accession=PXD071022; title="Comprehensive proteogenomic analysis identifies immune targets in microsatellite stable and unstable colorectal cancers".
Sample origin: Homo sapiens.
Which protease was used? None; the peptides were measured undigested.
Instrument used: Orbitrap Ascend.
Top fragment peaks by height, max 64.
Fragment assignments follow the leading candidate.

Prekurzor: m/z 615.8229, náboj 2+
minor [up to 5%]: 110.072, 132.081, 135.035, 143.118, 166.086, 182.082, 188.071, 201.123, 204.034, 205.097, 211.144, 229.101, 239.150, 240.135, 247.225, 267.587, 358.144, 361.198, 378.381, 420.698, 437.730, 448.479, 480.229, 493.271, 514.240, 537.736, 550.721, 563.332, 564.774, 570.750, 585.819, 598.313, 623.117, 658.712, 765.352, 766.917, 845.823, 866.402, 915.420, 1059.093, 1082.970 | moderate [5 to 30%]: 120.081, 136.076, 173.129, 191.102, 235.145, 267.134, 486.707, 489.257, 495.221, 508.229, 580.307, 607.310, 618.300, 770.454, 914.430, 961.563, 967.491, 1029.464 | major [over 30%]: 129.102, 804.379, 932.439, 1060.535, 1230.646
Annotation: {"y1+": 205.097, "y2+": 361.198, "y3+": 489.257, "y4+": 618.300, "y5+": 804.379, "y6+": 932.439, "y7+": 1060.535, "y8++": 580.307, "y6-H2O+": 914.430, "y6-NH3+": 915.420, "a2+": 143.118, "precursor-NH3++": 607.310, "precursor+": 1230.646}
Candidates:
#1 AVKQWEQRW, probability 99%
Modifications: none
Chemical formula: C57H83N17O14
Explained intensity: 46%
Protein match: Mediator of RNA polymerase II transcription subunit 16 (MED16, Q9Y2X0)
Residues: 815-823
Protein's organism: Homo sapiens